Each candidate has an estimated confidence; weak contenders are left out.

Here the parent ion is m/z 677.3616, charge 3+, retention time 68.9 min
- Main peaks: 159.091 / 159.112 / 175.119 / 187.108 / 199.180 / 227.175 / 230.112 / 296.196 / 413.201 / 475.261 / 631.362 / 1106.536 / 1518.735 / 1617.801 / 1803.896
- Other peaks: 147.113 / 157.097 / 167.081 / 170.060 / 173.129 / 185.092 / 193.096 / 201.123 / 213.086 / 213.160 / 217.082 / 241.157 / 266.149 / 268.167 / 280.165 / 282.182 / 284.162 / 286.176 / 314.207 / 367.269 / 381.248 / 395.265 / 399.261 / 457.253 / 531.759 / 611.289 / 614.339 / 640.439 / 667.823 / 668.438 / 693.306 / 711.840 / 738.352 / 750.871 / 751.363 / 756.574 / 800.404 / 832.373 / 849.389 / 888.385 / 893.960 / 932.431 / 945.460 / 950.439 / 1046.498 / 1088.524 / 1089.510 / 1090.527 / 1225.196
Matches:
#1 LISVVPSIDTGVCDAQTRR: high
Modifications: none
Explained intensity: 84%
Source protein: Thiol peroxidase (tpx, A0A0B6AM22)
Protein positions: 46-64
Observed mass: 2029.063 Da
Order not fixed by the main ion series: P6-S7, T10-V12, C13-D14, A15-R18
Interpreted peaks: 157.097 is int GV | 159.112 is int SV-CO | 167.081 is int PS-H2O | 173.129 is int IS-CO | 175.119 is y1 | 185.092 is int PS | 187.108 is int SV | 199.180 is a2 | 201.123 is int IS | 217.082 is int DT | 227.175 is b2 | 230.112 is int QT | 266.149 is int VPS-H2O | 268.167 is int SVV-H2O | 284.162 is int VPS | 286.176 is int SVV | 296.196 is b3-H2O | 314.207 is b3 | 395.265 is b4-H2O | 399.261 is int ISVV | 413.201 is int PSID | 457.253 is int AQTR | 611.289 is y11(2+) | 614.339 is y5-NH3 | 631.362 is y5 | 667.823 is y12(2+) | 750.871 is y14-H2O(2+) | 751.363 is y14-NH3(2+) | 800.404 is y15-H2O(2+) | 832.373 is y7-NH3 | 849.389 is y7 | 1088.524 is y10-H2O | 1089.510 is y10-NH3 | 1106.536 is y10 | 1518.735 is y14 | 1617.801 is y15 | 1803.896 is y17

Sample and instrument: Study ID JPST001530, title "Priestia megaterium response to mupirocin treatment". Sample organism: Priestia megaterium NBRC 15308 = ATCC 14581. Digestion protease: trypsin. Recorded on Q Exactive.